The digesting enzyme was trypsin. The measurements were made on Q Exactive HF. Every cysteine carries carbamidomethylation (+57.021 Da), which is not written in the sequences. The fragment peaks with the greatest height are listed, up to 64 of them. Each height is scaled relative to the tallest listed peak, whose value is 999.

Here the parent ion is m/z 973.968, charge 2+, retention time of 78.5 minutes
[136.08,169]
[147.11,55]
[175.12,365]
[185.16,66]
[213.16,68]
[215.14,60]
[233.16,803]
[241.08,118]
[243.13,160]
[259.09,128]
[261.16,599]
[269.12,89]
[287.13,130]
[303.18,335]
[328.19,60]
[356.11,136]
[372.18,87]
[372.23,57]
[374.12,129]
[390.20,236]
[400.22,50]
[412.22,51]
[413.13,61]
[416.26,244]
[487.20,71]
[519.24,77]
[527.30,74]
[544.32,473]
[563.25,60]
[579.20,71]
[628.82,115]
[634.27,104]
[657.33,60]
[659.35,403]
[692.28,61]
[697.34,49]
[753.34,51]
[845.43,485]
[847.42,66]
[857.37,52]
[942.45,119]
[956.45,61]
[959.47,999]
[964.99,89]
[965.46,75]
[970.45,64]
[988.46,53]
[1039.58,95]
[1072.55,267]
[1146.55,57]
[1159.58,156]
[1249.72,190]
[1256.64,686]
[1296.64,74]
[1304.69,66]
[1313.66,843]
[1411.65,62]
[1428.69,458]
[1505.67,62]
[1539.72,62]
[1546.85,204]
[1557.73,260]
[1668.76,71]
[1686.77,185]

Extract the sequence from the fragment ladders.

Precursor record: m/z 973.968 | charge 2+ | neutral mass 1945.921 Da.

y ladder as read from the C-terminus, with water plus a proton (19.018) as the base:
y1 175.12: +156.10 = R
y2 303.18: +128.06 = Q
y3 416.26: +113.08 = L/I
y4 544.32: +128.06 = Q
y5 659.35: +115.03 = D
y6 845.43: +186.08 = W
y7 959.47: +114.04 = N
y8 1072.55: +113.08 = L/I
y9 1159.58: +87.03 = S
y10 1256.64: +97.06 = P
y11 1313.66: +57.02 = G
y12 1428.69: +115.03 = D
y13 1557.73: +129.04 = E
y14 1686.77: +129.04 = E
From the last y ion to the intact peptide (MH+): 260.16 = a mass that would fit F + L/I

b series from the N-terminal end, starting value H+ (1.007):
b2 261.16: +260.15 = a mass that would fit F + L/I
b3 390.20: +129.04 = E
b4 519.24: +129.04 = E
b5 634.27: +115.03 = D
b? 988.46: +354.19 = residues left unassigned

These steps get as far as (260.15 Da)EEDGPSLNWDQLQR, leaving the gaps open. Mass does not tell L from I, so L stands for either.

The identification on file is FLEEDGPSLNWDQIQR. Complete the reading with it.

260.15: FL, 260.152 by calculation
The whole peptide comes to 1945.917 Da, against 1945.921 measured.

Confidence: 0.99
Annotation: y1 175.12, y2 303.18, y3 416.26, y4 544.32, y5 659.35, y6 845.43, y7 959.47, y8 1072.55, y9 1159.58, y10 1256.64, y10^2+ 628.82, y11 1313.66, y11^2+ 657.33, y12 1428.69, y13 1557.73, y14 1686.77, b2 261.16, b3 390.20, b4 519.24, b5 634.27, b9 988.46, y4-17 527.30, y7-17 942.45, y11-17 1296.64, y12-17 1411.65, y13-18 1539.72, y14-18 1668.76, b8-18 857.37, b9-18 970.45, a2 233.16, internal LE-28 215.14, internal EE-18 241.08, internal LE 243.13, internal EE 259.09, internal EED-18 356.11, internal LEE 372.18, internal EED 374.12, internal PSLN 412.22, internal LEED 487.20